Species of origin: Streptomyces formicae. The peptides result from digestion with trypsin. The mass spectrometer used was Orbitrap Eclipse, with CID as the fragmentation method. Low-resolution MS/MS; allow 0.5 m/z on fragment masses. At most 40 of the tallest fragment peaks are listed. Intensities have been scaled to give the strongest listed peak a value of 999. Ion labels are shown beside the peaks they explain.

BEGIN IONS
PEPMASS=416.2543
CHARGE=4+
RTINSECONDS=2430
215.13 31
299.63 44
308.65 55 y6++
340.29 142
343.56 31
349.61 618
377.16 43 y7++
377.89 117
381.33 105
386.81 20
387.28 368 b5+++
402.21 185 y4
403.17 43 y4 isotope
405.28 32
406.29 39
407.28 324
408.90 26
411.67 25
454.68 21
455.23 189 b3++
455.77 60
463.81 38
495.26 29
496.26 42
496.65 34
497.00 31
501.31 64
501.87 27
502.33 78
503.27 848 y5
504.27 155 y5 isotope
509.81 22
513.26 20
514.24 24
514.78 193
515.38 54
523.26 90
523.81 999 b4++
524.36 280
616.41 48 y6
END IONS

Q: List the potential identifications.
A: (tmtpro)-K(tmtpro)GDHITGAVR, firm, 99%

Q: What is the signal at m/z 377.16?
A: Identity of m/z 377.16: y7++ - the last 7 residues (HITGAVR), charge 2+.

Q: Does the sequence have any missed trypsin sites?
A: The peptide has 1, after K1.

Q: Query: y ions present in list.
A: y4, y5, y6 and y7.

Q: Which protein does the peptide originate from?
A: Transcription termination factor Rho (rho, A0A291QGB5), residues 343 to 352.